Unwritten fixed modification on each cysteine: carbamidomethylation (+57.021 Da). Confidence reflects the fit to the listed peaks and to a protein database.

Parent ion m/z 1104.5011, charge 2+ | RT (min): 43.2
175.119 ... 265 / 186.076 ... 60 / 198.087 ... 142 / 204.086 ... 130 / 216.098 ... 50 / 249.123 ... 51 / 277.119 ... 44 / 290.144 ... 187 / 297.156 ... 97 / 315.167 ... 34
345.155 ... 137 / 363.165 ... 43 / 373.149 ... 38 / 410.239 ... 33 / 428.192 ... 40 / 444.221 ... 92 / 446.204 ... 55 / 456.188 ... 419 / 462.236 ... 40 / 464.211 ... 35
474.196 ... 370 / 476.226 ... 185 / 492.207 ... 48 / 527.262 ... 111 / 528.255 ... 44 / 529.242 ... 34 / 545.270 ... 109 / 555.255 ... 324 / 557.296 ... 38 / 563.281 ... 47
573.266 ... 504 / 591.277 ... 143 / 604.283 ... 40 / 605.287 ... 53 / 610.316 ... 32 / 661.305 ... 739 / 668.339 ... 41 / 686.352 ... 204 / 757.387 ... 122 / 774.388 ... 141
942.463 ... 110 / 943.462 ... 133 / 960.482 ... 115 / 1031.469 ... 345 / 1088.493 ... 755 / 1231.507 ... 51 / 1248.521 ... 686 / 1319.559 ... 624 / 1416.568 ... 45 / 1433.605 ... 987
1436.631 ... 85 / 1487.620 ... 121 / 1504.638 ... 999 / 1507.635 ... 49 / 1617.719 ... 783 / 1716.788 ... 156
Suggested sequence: EFGGTVLANACGPCIGQWDR
How sure: 0.99
Modified residues: only the fixed ones | Bonds covered: 15 of 19 | Protein: Aconitate hydratase, mitochondrial (NEZAVI_LOCUS6072, A0A9P0H5S3) | Protein positions: 440-459 | Observed mass: 2206.988 Da | Residues whose order the peaks leave open: E1-F2, G3-T5, P13-C14
Peak assignments: 1504.64: y(13) | 1433.61: y(12) | 1617.72: y(14) | 1088.49: y(9) | 661.31: y(5) | 1248.52: y(10) | 1319.56: y(11) | 573.27: b(6)-H2O | 474.20: b(5)-H2O | 1031.47: y(8) | 175.12: y(1) | 686.35: b(7)-H2O | 290.14: y(2) | 476.23: y(3) | 1716.79: y(15) | 591.28: b(6) | 198.09: int. GGT-H2O | 774.39: y(6) | 757.39: b(8)-H2O | 1487.62: y(13)-NH3 | 960.48: b(10) | 942.46: b(10)-H2O | 1231.51: y(10)-NH3 | 249.12: a(2) | 216.10: int. GGT | 492.21: b(5) | 563.28: a(6) | 1416.57: y(12)-NH3 | 277.12: b(2) | 363.17: int. FGGT | 604.28: y(4) | 428.19: int. GPCI | 373.15: b(4)-H2O | 464.21: a(5) | 315.17: int. GGTV

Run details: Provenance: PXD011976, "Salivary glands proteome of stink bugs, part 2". The biological material was derived from Nezara viridula. Sample conditions: material: salivary glands; sex and stage: mature female; extract: soluble protein extract, trypsin digest. Protein digestion was performed with trypsin. MS used: Q Exactive Plus.